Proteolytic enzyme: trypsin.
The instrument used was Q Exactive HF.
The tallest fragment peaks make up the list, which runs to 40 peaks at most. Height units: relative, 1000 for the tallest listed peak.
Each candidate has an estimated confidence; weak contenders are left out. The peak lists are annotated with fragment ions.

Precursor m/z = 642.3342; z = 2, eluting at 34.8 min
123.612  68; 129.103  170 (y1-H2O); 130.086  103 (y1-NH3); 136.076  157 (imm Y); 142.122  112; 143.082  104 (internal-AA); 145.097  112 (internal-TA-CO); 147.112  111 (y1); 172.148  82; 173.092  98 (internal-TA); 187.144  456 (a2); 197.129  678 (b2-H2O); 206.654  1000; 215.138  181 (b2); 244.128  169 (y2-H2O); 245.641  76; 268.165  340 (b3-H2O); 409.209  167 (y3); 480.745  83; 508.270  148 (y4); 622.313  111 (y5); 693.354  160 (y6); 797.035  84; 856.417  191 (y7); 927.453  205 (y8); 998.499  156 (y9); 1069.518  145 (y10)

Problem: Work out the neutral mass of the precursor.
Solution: 1282.654 Da, which is the difference m/z − 1.00728 multiplied by 2.

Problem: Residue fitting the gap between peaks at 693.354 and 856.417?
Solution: Observed difference: 163.063. Matching residue: tyrosine (Y). Residue mass: 163.063.

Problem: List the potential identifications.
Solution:
1) LTAAAYANVFDK (99%)